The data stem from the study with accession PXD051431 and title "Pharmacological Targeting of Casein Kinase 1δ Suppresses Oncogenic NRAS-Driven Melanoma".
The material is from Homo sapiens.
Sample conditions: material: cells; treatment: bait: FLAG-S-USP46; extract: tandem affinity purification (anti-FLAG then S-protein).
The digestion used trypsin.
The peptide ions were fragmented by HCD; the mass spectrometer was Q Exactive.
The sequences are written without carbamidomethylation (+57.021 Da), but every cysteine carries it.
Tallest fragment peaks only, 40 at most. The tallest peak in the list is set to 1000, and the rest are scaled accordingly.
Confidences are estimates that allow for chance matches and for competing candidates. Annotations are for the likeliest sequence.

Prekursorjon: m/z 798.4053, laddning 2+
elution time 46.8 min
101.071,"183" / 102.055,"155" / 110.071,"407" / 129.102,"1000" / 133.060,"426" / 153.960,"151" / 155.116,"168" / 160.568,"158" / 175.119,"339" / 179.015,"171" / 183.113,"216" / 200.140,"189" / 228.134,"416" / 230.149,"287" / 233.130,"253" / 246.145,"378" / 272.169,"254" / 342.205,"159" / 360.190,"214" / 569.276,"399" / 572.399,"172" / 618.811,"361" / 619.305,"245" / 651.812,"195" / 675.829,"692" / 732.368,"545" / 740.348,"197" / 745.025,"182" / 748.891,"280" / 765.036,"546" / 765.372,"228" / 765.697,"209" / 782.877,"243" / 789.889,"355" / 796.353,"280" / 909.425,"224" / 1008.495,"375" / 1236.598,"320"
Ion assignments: 675.829 [b12 2+]; 732.368 [b13 2+]; 133.060 [y1]; 228.134 [y2-H2O]; 110.071 [immonium H]; 569.276 [b10 2+]; 246.145 [y2]; 1008.495 [b9]; 618.811 [b11 2+]; 789.889 [prec-NH3 2+]; 1236.598 [b11]; 230.149 [b2]; 796.353 [b7]; 619.305 [y11 2+]; 909.425 [b8]; 360.190 [y3]; 102.055 [immonium E]
Leading candidate: TKENDAHLVEVNLN (confidence 99%)
PTMs: none; Chemical formula: C67H110N20O25; Calculated mass: 1594.7951 Da; Intensity explained: 53%; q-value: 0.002; Species: Homo sapiens; Neutral mass: 1594.796 Da